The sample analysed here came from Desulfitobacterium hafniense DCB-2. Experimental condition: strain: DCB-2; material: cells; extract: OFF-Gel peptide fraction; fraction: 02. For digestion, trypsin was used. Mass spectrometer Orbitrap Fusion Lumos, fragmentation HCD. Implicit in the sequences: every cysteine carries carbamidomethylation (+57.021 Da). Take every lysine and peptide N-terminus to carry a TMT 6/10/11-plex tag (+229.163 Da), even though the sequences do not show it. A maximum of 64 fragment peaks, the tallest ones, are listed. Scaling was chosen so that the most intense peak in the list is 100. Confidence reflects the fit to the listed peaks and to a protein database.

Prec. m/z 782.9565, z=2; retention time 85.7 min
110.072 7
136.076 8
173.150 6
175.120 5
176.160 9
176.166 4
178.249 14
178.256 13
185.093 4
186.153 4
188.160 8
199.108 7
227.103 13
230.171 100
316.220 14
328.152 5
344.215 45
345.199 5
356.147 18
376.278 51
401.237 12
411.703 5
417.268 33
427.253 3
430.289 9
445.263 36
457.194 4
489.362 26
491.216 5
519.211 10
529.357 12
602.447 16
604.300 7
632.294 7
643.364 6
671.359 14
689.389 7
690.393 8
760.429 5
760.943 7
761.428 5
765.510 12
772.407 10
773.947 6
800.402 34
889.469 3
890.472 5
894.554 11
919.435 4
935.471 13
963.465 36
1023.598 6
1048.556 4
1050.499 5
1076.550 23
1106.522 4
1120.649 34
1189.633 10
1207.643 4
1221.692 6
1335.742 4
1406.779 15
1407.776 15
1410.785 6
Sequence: NTPEEYLIK [99%]
Chemical formula: C66[13C]8H119N13[15N]2O21 | Bonds covered: 8 of 8 | Protein: Homoserine O-acetyltransferase (metAA, B8FWT4) | Protein positions: 79-87 | Protein's organism: Desulfitobacterium hafniense | Measured neutral mass: 1563.898 Da
Peak assignments:
110.072 7 ?
136.076 8 imm. Y
173.150 6 ?
175.120 5 ?
176.160 9 ?
176.166 4 ?
178.249 14 ?
178.256 13 ?
185.093 4 ?
186.153 4 ?
188.160 8 ?
199.108 7 internal TP
227.103 13 internal PE
230.171 100 tag ion
316.220 14 a1
328.152 5 internal TPE
344.215 45 b1
345.199 5 ?
356.147 18 internal PEE
376.278 51 y1
401.237 12 ?
411.703 5 ?
417.268 33 a2
427.253 3 b2-H2O
430.289 9 ?
445.263 36 b2
457.194 4 internal TPEE
489.362 26 y2
491.216 5 ?
519.211 10 internal PEEY
529.357 12 ?
602.447 16 y3
604.300 7 ?
632.294 7 internal PEEYL
643.364 6 a4
671.359 14 b4
689.389 7 ?
690.393 8 ?
760.429 5 ?
760.943 7 ?
761.428 5 ?
765.510 12 y4
772.407 10 a5
773.947 6 p-H2O^2+
800.402 34 b5
889.469 3 ?
890.472 5 ?
894.554 11 y5
919.435 4 ?
935.471 13 a6
963.465 36 b6
1023.598 6 y6
1048.556 4 a7
1050.499 5 ?
1076.550 23 b7
1106.522 4 ?
1120.649 34 y7
1189.633 10 b8
1207.643 4 ?
1221.692 6 y8
1335.742 4 ?
1406.779 15 ?
1407.776 15 ?
1410.785 6 ?